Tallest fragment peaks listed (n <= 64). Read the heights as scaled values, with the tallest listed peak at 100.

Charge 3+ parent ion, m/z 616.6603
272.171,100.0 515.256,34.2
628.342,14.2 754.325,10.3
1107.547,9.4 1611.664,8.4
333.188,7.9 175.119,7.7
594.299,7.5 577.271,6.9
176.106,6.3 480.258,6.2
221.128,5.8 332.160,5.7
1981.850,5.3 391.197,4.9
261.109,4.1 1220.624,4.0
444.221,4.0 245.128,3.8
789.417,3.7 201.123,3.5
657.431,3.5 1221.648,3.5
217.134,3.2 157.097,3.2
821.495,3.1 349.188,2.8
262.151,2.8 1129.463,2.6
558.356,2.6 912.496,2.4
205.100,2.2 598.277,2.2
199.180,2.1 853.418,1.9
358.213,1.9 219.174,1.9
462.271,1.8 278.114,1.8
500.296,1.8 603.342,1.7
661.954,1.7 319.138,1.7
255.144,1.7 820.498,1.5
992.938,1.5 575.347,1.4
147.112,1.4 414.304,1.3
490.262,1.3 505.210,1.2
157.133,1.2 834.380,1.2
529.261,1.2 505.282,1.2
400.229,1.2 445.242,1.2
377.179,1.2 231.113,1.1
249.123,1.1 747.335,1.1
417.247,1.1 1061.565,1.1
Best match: VGGYILGEFGNLIAGDPR (almost certain)
Matched intensity: 59%
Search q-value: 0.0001
Precursor neutral mass: 1846.959 Da
Order not fixed by the main ion series: V1-G2, G3-Y4, L6-E8, G10-N11, G15-D16
Peak annotations: 272.171 (y2) | 515.256 (y5) | 628.342 (y6) | 1107.547 (b11) | 175.119 (y1) | 391.197 (internal-GGYI) | 1220.624 (b12) | 444.221 (y4) | 789.417 (b8) | 157.097 (b2) | 349.188 (a4) | 912.496 (y9) | 462.271 (a5) | 278.114 (internal-GGY) | 319.138 (internal-FGN) | 255.144 (y2-NH3) | 490.262 (b5) | 377.179 (b4) | 249.123 (y5-H2O²⁺)

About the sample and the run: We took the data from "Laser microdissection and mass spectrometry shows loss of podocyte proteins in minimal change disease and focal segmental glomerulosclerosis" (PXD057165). The sample is from Homo sapiens. FFPE kidney sections on PEN slides, deparaffinized; glomeruli laser-microdissected; proteins extracted by heating at 98°C in Tris/zwittergent, reduced with TCEP, alkylated with iodoacetamide, digested with trypsin/LysC; label-free LC-MS/MS on Q Exactive. Experimental condition: material: kidney glomeruli (laser-microdissected, FFPE biopsy); clinical group: membranous nephropathy. Protease for the digest: trypsin. Mass spectrometer: Q Exactive.